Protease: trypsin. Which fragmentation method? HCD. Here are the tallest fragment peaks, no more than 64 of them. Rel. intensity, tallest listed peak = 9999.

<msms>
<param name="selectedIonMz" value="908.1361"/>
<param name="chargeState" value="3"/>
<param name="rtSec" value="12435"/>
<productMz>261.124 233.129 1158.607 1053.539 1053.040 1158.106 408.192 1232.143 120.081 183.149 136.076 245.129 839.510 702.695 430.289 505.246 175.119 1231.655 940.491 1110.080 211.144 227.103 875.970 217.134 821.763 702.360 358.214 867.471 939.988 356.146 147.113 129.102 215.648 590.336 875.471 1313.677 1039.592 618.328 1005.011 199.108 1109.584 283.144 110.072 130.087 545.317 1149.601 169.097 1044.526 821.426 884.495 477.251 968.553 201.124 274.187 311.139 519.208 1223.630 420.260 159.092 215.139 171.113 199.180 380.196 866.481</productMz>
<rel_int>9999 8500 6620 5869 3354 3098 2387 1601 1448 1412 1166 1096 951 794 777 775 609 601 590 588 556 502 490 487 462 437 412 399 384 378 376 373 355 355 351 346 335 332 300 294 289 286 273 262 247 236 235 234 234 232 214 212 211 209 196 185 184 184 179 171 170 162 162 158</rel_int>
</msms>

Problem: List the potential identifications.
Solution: PYFPIPEEYTFIQNVPLEDRVR
Certainty: very high, 99%

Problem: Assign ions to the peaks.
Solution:
y1	175.12
y2	274.19
y3	430.29
y3^2+	215.65
y4	545.32
y7	884.50
y14^2+	875.47
y15^2+	939.99
y17^2+	1053.04
y18^2+	1109.58
y19^2+	1158.11
y20^3+	821.43
b2	261.12
b3	408.19
b4	505.25
b5	618.33
y7-H2O	866.48
y7-NH3	867.47
y17-NH3^2+	1044.53
y19-NH3^2+	1149.60
a2	233.13
a3	380.20
a4	477.25
a5	590.34
internal PI-CO	183.15
internal PE-CO	199.11
internal PI	211.14
internal FP-CO	217.13
internal PE	227.10
internal FP	245.13
internal YF-CO	283.14
internal YF	311.14
internal PEE	356.15
internal FPI	358.21
internal PEEY	519.21
imm. F	120.08
imm. Y	136.08
y20^3+ isotope	821.76
y14^2+ isotope	875.97
y15^2+ isotope	940.49
y17^2+ isotope	1053.54
y18^2+ isotope	1110.08
y19^2+ isotope	1158.61